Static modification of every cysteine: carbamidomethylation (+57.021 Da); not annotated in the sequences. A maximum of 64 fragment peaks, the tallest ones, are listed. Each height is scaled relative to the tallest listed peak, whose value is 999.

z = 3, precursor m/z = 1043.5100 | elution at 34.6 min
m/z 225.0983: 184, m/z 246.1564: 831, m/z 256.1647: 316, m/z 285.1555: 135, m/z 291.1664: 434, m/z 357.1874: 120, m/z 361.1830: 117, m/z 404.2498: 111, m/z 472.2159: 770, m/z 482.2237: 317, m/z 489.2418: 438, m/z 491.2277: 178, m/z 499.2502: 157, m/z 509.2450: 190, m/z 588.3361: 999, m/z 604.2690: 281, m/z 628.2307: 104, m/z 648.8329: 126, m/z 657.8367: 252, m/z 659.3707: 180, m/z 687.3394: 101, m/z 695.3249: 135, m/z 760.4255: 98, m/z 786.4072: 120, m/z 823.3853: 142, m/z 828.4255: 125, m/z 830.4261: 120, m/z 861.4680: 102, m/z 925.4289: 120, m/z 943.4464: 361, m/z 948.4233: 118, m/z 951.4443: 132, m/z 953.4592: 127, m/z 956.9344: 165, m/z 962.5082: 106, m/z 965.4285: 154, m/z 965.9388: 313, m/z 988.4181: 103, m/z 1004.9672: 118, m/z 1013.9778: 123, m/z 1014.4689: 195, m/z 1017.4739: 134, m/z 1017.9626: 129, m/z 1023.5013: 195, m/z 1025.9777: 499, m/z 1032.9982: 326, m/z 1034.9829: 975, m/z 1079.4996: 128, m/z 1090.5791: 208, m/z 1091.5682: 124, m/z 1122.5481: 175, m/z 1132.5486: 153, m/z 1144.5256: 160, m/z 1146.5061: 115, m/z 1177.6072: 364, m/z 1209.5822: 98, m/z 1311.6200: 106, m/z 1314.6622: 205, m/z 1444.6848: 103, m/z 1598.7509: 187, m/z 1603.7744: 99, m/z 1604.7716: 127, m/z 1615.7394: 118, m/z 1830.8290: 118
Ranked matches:
* (carb)-AAVSHWQQQSYLDSGIHSGATTTAPSLSGK [confident, 99%]
Monoisotopic mass: 3127.4959 Da | Precursor mass error: +3.9 ppm | Share of listed intensity explained: 35% | Bond coverage: 17 of 29 | Protein's organism: Homo sapiens | Measured neutral mass: 3127.508 Da
Ion assignments:
m/z 225.0983: 184 (unassigned), m/z 246.1564: 831 (unassigned), m/z 256.1647: 316 (unassigned), m/z 285.1555: 135 (b3), m/z 291.1664: 434 (y3), m/z 357.1874: 120 (unassigned), m/z 361.1830: 117 (unassigned), m/z 404.2498: 111 (y4), m/z 472.2159: 770 (int. QQQS), m/z 482.2237: 317 (unassigned), m/z 489.2418: 438 (unassigned), m/z 491.2277: 178 (unassigned), m/z 499.2502: 157 (unassigned), m/z 509.2450: 190 (b5), m/z 588.3361: 999 (y6), m/z 604.2690: 281 (unassigned), m/z 628.2307: 104 (unassigned), m/z 648.8329: 126 (y14-H2O(2+)), m/z 657.8367: 252 (y14(2+)), m/z 659.3707: 180 (y7), m/z 687.3394: 101 (unassigned), m/z 695.3249: 135 (b6), m/z 760.4255: 98 (y8), m/z 786.4072: 120 (y17(2+)), m/z 823.3853: 142 (b7), m/z 828.4255: 125 (unassigned), m/z 830.4261: 120 (unassigned), m/z 861.4680: 102 (y9), m/z 925.4289: 120 (unassigned), m/z 943.4464: 361 (unassigned), m/z 948.4233: 118 (unassigned), m/z 951.4443: 132 (b8), m/z 953.4592: 127 (unassigned), m/z 956.9344: 165 (unassigned), m/z 962.5082: 106 (y10), m/z 965.4285: 154 (unassigned), m/z 965.9388: 313 (unassigned), m/z 988.4181: 103 (unassigned), m/z 1004.9672: 118 (unassigned), m/z 1013.9778: 123 (unassigned), m/z 1014.4689: 195 (unassigned), m/z 1017.4739: 134 (unassigned), m/z 1017.9626: 129 (unassigned), m/z 1023.5013: 195 (unassigned), m/z 1025.9777: 499 (unassigned), m/z 1032.9982: 326 (unassigned), m/z 1034.9829: 975 (unassigned), m/z 1079.4996: 128 (b9), m/z 1090.5791: 208 (y12), m/z 1091.5682: 124 (unassigned), m/z 1122.5481: 175 (unassigned), m/z 1132.5486: 153 (unassigned), m/z 1144.5256: 160 (unassigned), m/z 1146.5061: 115 (unassigned), m/z 1177.6072: 364 (y13), m/z 1209.5822: 98 (unassigned), m/z 1311.6200: 106 (unassigned), m/z 1314.6622: 205 (y14), m/z 1444.6848: 103 (unassigned), m/z 1598.7509: 187 (unassigned), m/z 1603.7744: 99 (unassigned), m/z 1604.7716: 127 (unassigned), m/z 1615.7394: 118 (unassigned), m/z 1830.8290: 118 (unassigned)

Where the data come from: The origin of the sample is Homo sapiens. Recorded for this sample: material: lung tissue; clinical group: adjacent non-tumor lung; method: label-free LC-MS/MS, Q Exactive, basic reversed-phase fractionation; fraction: bRPLC fraction 01. Peptides were generated by digestion with trypsin. Fragmentation used: HCD.